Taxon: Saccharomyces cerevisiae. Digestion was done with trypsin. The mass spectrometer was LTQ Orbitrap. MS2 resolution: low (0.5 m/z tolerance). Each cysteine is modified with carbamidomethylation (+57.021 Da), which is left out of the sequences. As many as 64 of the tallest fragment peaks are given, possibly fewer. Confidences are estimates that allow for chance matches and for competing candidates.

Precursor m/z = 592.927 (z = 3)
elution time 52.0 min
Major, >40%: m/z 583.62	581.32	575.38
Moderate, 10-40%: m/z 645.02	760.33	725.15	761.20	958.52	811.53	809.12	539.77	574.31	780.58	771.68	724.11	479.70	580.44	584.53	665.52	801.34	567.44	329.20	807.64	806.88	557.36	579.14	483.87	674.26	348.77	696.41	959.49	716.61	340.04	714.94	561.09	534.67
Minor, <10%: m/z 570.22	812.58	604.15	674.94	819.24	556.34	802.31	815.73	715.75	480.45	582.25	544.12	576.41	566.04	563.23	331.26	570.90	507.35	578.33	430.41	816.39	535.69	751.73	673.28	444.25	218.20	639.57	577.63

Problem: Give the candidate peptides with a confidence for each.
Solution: CPACDSQFDEHVIAK, 0.99

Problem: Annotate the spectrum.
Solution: y2 218.20, b3 329.20, y3 331.26, y6 2+ 348.77, y4 430.41, y8 2+ 479.70, b8 2+ or y12 3+ 483.87, y13 3+ 507.35, y9 2+ 544.12, y5 567.44, y10-H2O 2+ 578.33, b5 604.15, y11 2+ 645.02, b11-H2O 2+ 665.52, b6-H2O 673.28, b11 2+ 674.26, y6 696.41, b12-H2O 2+ 714.94, b12 2+ 724.11, y12 2+ 725.15, y13 2+ 760.33, b13 2+ 780.58, y14 2+ 809.12, y7 811.53, y7 iso1 812.58, b7 819.24, y8 958.52, y8 iso1 959.49

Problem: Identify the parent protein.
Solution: General transcription and DNA repair factor IIH subunit TFB4 (TFB4, Q12004), residues 305 to 319.

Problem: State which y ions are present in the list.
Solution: y2, y3, y4, y5, y6, y7, y8, y9, y11, y12, y13 and y14.

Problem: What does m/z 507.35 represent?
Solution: m/z 507.35 = y13 3+; the last 13 residues (ACDSQFDEHVIAK), charge 3+.